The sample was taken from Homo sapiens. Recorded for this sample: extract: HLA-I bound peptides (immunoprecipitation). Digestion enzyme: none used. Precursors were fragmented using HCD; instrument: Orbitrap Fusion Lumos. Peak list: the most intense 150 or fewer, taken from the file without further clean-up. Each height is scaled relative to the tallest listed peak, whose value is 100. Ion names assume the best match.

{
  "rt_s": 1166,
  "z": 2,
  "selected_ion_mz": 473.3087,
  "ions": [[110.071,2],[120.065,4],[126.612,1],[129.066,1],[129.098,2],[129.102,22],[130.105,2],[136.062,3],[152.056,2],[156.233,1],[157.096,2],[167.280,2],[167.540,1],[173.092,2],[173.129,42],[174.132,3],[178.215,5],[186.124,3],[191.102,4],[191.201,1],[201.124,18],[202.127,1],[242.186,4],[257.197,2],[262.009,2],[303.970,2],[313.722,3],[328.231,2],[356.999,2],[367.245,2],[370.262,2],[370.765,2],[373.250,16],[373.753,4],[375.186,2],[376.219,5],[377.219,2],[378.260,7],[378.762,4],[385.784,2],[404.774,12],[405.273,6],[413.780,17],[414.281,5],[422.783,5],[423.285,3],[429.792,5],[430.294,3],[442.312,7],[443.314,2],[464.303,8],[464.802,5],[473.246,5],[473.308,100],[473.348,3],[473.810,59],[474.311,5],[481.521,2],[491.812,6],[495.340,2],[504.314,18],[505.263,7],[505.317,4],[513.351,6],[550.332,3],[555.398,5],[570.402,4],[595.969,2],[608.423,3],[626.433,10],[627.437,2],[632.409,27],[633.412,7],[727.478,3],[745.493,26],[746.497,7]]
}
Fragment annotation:
  120.065 y1
  173.092 y2-H2O
  173.129 a2
  174.132 a2 isotope
  186.124 internal KG
  191.102 y2
  201.124 b2
  202.127 b2 isotope
  242.186 internal IK
  257.197 internal KK
  373.250 y7^2+
  373.753 y7^2+ isotope
  376.219 y4
  377.219 y4 isotope
  378.260 b7^2+
  378.762 b7^2+ isotope
  404.774 b8-H2O^2+
  405.273 b8-H2O^2+ isotope
  413.780 b8^2+
  414.281 b8^2+ isotope
  429.792 y8^2+
  430.294 y8^2+ isotope
  442.312 internal KKGK
  443.314 internal KKGK isotope
  464.303 parent-H2O^2+
  464.802 parent-H2O^2+ isotope
  473.308 parent^2+
  473.810 parent^2+ isotope
  474.311 parent^2+ 2nd isotope
  504.314 y5
  505.317 y5 isotope
  570.402 b5
  632.409 y6
  633.412 y6 isotope
  727.478 y7-H2O
  745.493 y7
  746.497 y7 isotope
Proposed peptides:
1) SLIKKGKAT - 99%
Mods: none; Formula: C42H80N12O12; Calculated mass: 944.6019 Da; Error: +1.0 ppm; Matched intensity: 78%; From protein: Carbamoyl-phosphate synthase [ammonia], mitochondrial (CPS1, P31327); Stretches of unproven order: G6-K7